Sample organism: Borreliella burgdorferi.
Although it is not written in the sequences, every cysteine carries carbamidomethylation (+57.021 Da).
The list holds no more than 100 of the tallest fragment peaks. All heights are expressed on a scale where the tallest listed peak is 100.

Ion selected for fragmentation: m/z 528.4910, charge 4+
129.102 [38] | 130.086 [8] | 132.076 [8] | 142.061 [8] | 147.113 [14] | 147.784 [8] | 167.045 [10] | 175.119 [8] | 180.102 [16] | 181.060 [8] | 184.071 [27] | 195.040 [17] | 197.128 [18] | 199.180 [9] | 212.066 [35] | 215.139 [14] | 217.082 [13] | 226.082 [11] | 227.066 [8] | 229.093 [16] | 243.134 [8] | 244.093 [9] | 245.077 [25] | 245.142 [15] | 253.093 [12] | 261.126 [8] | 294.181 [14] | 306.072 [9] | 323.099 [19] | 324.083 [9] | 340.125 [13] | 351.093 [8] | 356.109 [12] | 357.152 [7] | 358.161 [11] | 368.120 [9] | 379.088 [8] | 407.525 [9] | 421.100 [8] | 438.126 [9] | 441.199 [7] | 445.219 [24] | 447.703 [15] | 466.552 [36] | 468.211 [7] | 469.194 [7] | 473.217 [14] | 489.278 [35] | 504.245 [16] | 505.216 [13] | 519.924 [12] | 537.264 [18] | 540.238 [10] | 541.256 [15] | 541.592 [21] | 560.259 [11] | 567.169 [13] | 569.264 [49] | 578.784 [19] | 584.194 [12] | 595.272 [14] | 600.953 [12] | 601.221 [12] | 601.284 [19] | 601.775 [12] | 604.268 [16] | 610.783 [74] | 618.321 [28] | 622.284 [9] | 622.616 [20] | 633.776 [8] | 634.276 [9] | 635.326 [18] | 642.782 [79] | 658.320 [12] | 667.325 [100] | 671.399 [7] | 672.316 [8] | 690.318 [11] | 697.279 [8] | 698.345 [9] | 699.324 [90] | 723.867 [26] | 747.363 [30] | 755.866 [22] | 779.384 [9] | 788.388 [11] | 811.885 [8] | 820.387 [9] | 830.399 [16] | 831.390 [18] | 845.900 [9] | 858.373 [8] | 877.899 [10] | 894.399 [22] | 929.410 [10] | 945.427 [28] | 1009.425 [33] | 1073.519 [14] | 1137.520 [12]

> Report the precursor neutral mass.
2109.935 Da. Working: subtract the proton mass 1.00728 from the m/z, then multiply by 4.

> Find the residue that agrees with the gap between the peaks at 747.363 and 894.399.
The two peaks differ by 147.036; this matches methionine (M) with oxidation, residue mass 147.035.

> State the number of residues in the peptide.
It contains 17 residues.

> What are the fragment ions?
- 147.113: y(1)
- 489.278: y(4)
- 245.142: y(4)^2
- 618.321: y(5)
- 747.363: y(6)
- 894.399: y(7)
- 447.703: y(7)^2
- 1009.425: y(8)
- 505.216: y(8)^2
- 1137.520: y(9)
- 569.264: y(9)^2
- 642.782: y(10)^2
- 699.324: y(11)^2
- 466.552: y(11)^3
- 755.866: y(12)^2
- 504.245: y(12)^3
- 820.387: y(13)^2
- 877.899: y(14)^2
- 229.093: b(2)
- 357.152: b(3)
- 601.221: b(5)
- 129.102: y(1)-H2O
- 130.086: y(1)-NH3
- 830.399: y(7)-CH4SO
- 945.427: y(8)-CH4SO
- 473.217: y(8)-CH4SO^2
- 1073.519: y(9)-CH4SO
- 537.264: y(9)-CH4SO^2
- 560.259: y(9)-H2O^2
- 610.783: y(10)-CH4SO^2
- 633.776: y(10)-H2O^2
- 667.325: y(11)-CH4SO^2
- 690.318: y(11)-H2O^2
- 723.867: y(12)-CH4SO^2
- 788.388: y(13)-CH4SO^2
- 845.900: y(14)-CH4SO^2
- 212.066: b(2)-NH3
- 340.125: b(3)-NH3
- 584.194: b(5)-NH3
- 697.279: b(6)-NH3
- 215.139: internal-EI-CO
- 217.082: internal-DE-CO
- 227.066: internal-DE-H2O
- 243.134: internal-EI
- 244.093: internal-QD
- 245.077: internal-DE
- 261.126: internal-LM(ox)
- 358.161: internal-DEI
- 634.276: y(10)-H2O^2+i

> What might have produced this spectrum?
NNQDEILM(ox)KDM(ox)EEARDK, almost certain, 99%